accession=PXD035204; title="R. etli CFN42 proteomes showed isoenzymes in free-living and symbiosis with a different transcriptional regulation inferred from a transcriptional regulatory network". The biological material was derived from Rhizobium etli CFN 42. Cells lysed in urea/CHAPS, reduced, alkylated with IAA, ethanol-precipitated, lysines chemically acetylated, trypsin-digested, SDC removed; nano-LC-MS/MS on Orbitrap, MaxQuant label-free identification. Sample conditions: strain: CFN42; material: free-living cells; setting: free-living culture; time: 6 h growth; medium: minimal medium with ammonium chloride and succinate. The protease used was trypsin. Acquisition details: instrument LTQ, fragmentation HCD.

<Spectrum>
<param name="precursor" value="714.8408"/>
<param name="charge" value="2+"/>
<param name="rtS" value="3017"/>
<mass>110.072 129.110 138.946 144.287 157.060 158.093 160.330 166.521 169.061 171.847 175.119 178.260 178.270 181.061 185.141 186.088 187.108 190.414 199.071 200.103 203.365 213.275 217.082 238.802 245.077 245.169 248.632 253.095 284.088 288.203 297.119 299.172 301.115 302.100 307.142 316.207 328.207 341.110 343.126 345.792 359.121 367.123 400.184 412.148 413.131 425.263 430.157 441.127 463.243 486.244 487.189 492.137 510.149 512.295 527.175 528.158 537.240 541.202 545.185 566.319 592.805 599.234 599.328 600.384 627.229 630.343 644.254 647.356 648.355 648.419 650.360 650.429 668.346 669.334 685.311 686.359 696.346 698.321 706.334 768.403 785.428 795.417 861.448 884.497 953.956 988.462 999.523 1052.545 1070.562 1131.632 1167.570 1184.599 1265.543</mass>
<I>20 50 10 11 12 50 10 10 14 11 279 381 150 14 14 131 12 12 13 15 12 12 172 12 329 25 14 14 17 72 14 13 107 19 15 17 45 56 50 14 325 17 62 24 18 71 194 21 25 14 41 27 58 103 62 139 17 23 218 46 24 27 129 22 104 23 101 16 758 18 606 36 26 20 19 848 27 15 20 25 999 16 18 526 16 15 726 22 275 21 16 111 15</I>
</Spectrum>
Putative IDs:
1) DENADVVSSSHIR, probability 99%
Molecular formula: C57H93N19O24
Explained intensity: 68%
Bond coverage: 11 of 12
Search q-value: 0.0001
From protein: Riboflavin biosynthesis protein (ribF, Q2KBZ4)
Residues: 161-173
Precursor neutral mass: 1427.667 Da
Order taken from the database: D1-E2
Fragment ions: 175.119 -> y1; 288.203 -> y2; 425.263 -> y3; 512.295 -> y4; 599.328 -> y5; 686.359 -> y6; 785.428 -> y7; 884.497 -> y8; 999.523 -> y9; 1070.562 -> y10; 1184.599 -> y11; 592.805 -> y11++; 245.077 -> b2; 359.121 -> b3; 430.157 -> b4; 545.185 -> b5; 644.254 -> b6; 158.093 -> y1-NH3; 668.346 -> y6-H2O; 669.334 -> y6-NH3; 768.403 -> y7-NH3; 1052.545 -> y10-H2O; 1167.570 -> y11-NH3; 341.110 -> b3-H2O; 412.148 -> b4-H2O; 413.131 -> b4-NH3; 527.175 -> b5-H2O; 528.158 -> b5-NH3; 627.229 -> b6-NH3; 217.082 -> a2; 706.334 -> prec-NH3++; 186.088 -> internal NA; 187.108 -> internal VS; 301.115 -> internal NAD; 400.184 -> internal NADV; 110.072 -> immonium H